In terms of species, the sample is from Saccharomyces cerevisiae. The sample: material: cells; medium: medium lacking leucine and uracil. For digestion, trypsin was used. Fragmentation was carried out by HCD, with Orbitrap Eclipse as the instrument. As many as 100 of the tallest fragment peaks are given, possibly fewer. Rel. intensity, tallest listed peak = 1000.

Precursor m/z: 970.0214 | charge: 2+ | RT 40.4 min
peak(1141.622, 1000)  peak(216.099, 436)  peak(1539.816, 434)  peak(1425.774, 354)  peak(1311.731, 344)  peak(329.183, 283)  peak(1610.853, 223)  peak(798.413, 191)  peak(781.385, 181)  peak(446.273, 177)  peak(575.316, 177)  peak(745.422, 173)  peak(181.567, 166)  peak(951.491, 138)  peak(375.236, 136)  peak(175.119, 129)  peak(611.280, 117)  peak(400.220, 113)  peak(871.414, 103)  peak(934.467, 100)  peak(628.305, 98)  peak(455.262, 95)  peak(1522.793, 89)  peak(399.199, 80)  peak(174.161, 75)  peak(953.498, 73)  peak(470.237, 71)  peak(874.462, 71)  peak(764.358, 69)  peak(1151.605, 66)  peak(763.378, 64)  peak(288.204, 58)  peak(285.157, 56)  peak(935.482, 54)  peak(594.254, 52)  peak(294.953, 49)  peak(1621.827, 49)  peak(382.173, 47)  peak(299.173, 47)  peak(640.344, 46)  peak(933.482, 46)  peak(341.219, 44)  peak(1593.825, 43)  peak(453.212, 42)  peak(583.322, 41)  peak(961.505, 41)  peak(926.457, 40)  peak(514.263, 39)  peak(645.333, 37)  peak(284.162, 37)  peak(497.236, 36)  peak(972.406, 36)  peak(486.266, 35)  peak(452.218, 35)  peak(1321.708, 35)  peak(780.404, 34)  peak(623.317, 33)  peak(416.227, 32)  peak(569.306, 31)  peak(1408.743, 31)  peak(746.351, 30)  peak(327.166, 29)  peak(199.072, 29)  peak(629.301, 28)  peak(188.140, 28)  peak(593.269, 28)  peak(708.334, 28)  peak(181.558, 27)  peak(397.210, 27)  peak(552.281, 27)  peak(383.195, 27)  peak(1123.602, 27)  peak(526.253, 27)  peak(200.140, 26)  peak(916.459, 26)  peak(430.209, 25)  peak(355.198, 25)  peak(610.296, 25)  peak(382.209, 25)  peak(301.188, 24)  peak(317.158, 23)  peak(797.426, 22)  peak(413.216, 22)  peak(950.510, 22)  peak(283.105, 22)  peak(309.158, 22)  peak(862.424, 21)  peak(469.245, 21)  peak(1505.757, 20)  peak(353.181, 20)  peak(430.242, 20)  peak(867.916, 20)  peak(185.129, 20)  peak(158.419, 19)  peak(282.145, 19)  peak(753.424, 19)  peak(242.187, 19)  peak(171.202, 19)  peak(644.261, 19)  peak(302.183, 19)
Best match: TNLANNK[Acetyl]K[Acetyl]PEK[Acetyl]EASLR
Posterior probability: 90%
Alternatives: none found
Mods: acetylation on K7, acetylation on K8 and acetylation on K11 | Molecular formula: C82H139N25O29 | Calculated monoisotopic mass: 1938.0171 Da | Precursor error: +5.8 ppm | Intensity explained: 73% | Cleavages seen: 14 of 15 | Protein match: Protein GVP36 (GVP36, P40531) | Residues: 223-238 | Organism: Saccharomyces cerevisiae | Order not shown by the fragments: T1-N2
Assignments: [(175.119, "y1"), (185.129, "internal-LA"), (199.072, "b2-NH3"), (216.099, "b2"), (285.157, "internal-NK[Acetyl]"), (288.204, "y2"), (299.173, "internal-NLA"), (301.188, "a3"), (329.183, "b3"), (341.219, "internal-K[Acetyl]K[Acetyl]"), (375.236, "y3"), (382.209, "b4-H2O"), (383.195, "b4-NH3"), (397.210, "internal-K[Acetyl]PE"), (399.199, "internal-NNK[Acetyl]"), (400.220, "b4"), (413.216, "internal-NLAN"), (446.273, "y4"), (455.262, "internal-NK[Acetyl]K[Acetyl]"), (470.237, "internal-ANNK[Acetyl]"), (486.266, "y8++"), (497.236, "b5-NH3"), (514.263, "b5"), (526.253, "internal-PEK[Acetyl]E"), (569.306, "internal-NNK[Acetyl]K[Acetyl]"), (575.316, "y5"), (610.296, "b6-H2O"), (611.280, "b6-NH3"), (628.305, "b6"), (745.422, "y6"), (780.404, "b7-H2O"), (781.385, "b7-NH3"), (798.413, "b7"), (874.462, "y7"), (950.510, "b8-H2O"), (951.491, "b8-NH3"), (961.505, "precursor-NH3++"), (1141.622, "y9"), (1311.731, "y10"), (1408.743, "y11-NH3"), (1425.774, "y11"), (1522.793, "y12-NH3"), (1539.816, "y12"), (1593.825, "y13-NH3"), (1610.853, "y13")]